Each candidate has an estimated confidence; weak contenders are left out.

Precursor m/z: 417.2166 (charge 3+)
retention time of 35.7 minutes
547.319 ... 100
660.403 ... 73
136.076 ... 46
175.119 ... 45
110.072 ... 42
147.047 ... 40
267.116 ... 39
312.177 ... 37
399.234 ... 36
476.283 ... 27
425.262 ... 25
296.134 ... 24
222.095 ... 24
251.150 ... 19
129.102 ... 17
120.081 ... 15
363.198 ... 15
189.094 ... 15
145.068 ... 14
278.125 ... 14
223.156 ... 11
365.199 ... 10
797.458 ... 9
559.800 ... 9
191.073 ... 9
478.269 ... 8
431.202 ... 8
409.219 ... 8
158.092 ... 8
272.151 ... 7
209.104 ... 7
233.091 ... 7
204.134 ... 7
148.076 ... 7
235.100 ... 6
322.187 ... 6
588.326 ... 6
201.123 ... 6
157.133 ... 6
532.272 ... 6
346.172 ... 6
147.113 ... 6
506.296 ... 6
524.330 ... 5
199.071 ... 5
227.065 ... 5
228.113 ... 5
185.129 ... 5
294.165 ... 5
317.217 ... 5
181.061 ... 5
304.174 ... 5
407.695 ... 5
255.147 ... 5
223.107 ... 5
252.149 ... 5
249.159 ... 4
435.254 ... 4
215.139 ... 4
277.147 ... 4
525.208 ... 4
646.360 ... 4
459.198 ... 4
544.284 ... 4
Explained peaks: y5 = 547.319, y6 = 660.403, imm(Y) = 136.076, y1 = 175.119, imm(H) = 110.072, a2 = 267.116, y7++ = 399.234, y4 = 476.283, internal-SAH = 296.134, internal-HL = 251.150, y3 = 363.198, internal-SAH-H2O = 278.125, internal-HL-CO = 223.156, y7 = 797.458, y10++ = 559.800, y9++ = 478.269, internal-SAHL = 409.219, y1-NH3 = 158.092, internal-AH = 209.104, internal-AHL = 322.187, internal-LA-CO = 157.133, y3-NH3 = 346.172, internal-LA = 185.129, internal-LT = 215.139, internal-YSAH = 459.198
Assignment: MYSAHLALTSR (99%)
Molecular formula: C54H88N16O16S | Monoisotopic mass: 1248.6285 Da | Bonds covered: 8 of 10 | From protein: Zinc finger and BTB domain-containing protein 46 (ZBTB46, Q86UZ6) | Organism: Homo sapiens

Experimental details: The analysed material came from Homo sapiens. Fragmentation was carried out by HCD.